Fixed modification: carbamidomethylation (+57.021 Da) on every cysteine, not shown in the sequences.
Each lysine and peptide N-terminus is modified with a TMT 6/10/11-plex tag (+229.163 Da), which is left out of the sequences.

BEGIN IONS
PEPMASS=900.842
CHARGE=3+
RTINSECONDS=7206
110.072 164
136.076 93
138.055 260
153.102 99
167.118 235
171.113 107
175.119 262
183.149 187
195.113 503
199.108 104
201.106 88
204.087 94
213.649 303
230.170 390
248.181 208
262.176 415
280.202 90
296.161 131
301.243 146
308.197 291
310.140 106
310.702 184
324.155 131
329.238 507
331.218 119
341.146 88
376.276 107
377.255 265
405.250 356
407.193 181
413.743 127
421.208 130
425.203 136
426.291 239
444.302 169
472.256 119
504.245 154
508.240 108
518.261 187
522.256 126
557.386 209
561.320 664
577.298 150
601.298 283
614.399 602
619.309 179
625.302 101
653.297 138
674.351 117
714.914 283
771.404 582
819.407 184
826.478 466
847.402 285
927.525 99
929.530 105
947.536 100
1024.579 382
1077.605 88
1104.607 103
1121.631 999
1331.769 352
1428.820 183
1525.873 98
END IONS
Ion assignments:
175.119: y1
614.399: y5
826.478: y7
413.743: y7 2+
927.525: y8
1024.579: y9
1121.631: y10
561.320: y10 2+
1331.769: y12
1428.820: y13
714.914: y13 2+
1525.873: y14
329.238: b1
426.291: b2
947.536: b7
1104.607: y10-NH3
929.530: b7-H2O
301.243: a1
296.161: int. PPT
308.197: int. PPL
324.155: int. PPE
341.146: int. PDQ
405.250: int. PPPL
421.208: int. PPPE
425.203: int. PPET
508.240: int. PPTPD
518.261: int. PPPPE
522.256: int. PPPET
619.309: int. PPPPET
653.297: int. PPETPM
230.170: cleaved tag
Sequence: VPPPPETPMPPPLPPTPDQVIVR, probability 0.99
Calculated mass: 2699.4923 Da; Matched intensity: 56%; Bonds covered: 12 of 22; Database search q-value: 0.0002; Source protein: Splicing factor 3A subunit 1 (SF3A1, Q15459); Protein positions: 368-390; Species: Homo sapiens; Neutral mass: 2699.504 Da; Order not shown by the fragments: P3-T7, P8-M9, P12-L13, P17-D18, Q19-V22

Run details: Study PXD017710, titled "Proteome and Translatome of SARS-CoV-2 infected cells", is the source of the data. Sample organism: Homo sapiens. Sample conditions: run type: fraction series; material: cells; fraction: 5. Protease: trypsin. Instrument: Q Exactive HF (fragmentation by HCD).